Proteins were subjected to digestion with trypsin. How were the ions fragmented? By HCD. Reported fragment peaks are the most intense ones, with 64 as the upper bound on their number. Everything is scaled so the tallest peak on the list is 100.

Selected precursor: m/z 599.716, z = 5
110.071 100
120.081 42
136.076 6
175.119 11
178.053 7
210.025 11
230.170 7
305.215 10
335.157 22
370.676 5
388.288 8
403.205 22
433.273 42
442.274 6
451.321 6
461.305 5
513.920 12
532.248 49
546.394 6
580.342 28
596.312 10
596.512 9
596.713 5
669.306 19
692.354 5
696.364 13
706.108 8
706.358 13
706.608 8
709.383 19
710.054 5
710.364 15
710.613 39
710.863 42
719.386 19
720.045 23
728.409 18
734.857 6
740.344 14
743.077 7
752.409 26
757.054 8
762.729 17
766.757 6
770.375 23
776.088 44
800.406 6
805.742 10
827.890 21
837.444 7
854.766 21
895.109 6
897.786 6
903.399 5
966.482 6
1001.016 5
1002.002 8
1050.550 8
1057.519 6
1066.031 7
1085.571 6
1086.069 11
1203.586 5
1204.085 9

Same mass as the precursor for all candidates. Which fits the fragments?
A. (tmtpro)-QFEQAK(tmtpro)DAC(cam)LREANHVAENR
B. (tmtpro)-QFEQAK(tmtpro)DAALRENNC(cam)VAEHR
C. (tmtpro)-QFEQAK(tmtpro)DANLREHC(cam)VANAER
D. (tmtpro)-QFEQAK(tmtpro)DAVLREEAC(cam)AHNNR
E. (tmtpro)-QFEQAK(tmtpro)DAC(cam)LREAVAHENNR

Choose E, (tmtpro)-QFEQAK(tmtpro)DAC(cam)LREAVAHENNR.

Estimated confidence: 0.99
Interpreted peaks: H immonium = 110.071; y4 = 532.248; b15 3+ = 776.088; F immonium = 120.081; b1 = 433.273; b2 = 580.342; b14 3+ = 752.409; y13 2+ = 770.375; y16 3+ = 720.045; y3 = 403.205; y5 2+ = 335.157; y14 2+ = 827.890; y19 3+ = 854.766; y5 = 669.306; b3 = 709.383; b13 3+ = 719.386; b7 2+ = 728.409; y17 3+ = 762.729; y6 = 740.344; y15 3+ = 696.364; y13 3+ = 513.920; y1 = 175.119; parent-NH3 5+ = 596.312; y18 3+ = 805.742; whole tag = 305.215; parent-NH3 5+ M+1 = 596.512; b4 = 837.444; y12 2+ = 734.857; b3-NH3 = 692.354; y6 2+ = 370.676; parent-NH3 5+ M+2 = 596.713